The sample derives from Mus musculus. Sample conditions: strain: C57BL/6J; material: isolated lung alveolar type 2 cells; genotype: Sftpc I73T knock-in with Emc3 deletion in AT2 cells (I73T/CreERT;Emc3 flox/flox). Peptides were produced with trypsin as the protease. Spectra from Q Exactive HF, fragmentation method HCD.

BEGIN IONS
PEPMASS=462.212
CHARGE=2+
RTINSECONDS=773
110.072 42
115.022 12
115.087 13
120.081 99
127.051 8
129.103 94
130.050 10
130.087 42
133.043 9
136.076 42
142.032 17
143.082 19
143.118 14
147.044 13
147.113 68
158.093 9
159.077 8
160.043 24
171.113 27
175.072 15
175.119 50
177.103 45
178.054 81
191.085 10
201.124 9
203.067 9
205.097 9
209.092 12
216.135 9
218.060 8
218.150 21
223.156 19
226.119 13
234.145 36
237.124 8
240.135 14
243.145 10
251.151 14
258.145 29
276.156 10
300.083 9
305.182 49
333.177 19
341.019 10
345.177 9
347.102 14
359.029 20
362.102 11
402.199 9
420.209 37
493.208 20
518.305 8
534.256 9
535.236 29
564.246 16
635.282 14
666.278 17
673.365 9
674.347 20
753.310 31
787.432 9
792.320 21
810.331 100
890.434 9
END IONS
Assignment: IGSMDDSAK (confident, 99%)
Mods: none
Theoretical neutral mass: 922.4066 Da
Share of listed intensity explained: 41%
Bond coverage: 8 of 8
Protein match: Claudin-18 (Cldn18, P56857)
Protein's organism: Mus musculus
Precursor neutral mass: 922.409 Da
Peak identities: 147.113 = y1, 218.150 = y2, 305.182 = y3, 420.209 = y4, 535.236 = y5, 666.278 = y6, 753.310 = y7, 810.331 = y8, 171.113 = b2, 258.145 = b3, 129.103 = y1-H2O, 130.087 = y1-NH3, 201.124 = y2-NH3, 402.199 = y4-H2O, 792.320 = y8-H2O, 240.135 = b3-H2O, 143.118 = a2, 362.102 = internal MDD
Probably mixed in: GFNKETAAAC[Carbamidomethyl]GEK (3+, m/z 461.55): 205.097 = b2, 276.156 = y2, 333.177 = y3, 493.208 = y4, 564.246 = y5, 635.282 = y6, 890.434 = b9